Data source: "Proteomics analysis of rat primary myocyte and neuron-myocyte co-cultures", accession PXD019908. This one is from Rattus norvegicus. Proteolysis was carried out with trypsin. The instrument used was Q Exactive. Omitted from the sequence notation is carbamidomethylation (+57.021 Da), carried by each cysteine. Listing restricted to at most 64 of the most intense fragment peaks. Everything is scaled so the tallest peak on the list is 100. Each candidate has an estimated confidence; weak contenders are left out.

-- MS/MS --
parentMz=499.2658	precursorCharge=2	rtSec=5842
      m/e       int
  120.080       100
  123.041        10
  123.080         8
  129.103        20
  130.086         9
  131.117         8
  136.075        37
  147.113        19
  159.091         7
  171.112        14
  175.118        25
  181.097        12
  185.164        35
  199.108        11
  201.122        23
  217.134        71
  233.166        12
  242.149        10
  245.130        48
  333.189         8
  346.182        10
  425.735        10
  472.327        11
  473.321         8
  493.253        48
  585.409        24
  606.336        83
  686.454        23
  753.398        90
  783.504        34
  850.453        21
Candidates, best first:
  FPFLFNGR	99%
Elemental formula: C50H68N12O10
Theoretical neutral mass: 996.5181 Da
Precursor error: -1.1 ppm
Intensity explained: 59%
Backbone bonds with an ion: 6 of 7
Organism: Rattus norvegicus
Precursor neutral mass: 996.517 Da
Labelled peaks:
ion	m/z
y1	175.118
y3	346.182
y4	493.253
y5	606.336
y6	753.398
y7	850.453
y7²⁺	425.735
b2	245.130
a2	217.134
immonium F	120.080
Probably co-isolated: VIPTLALLR (2+), giving y4 472.327, y5 585.409, y6 686.454, y7 783.504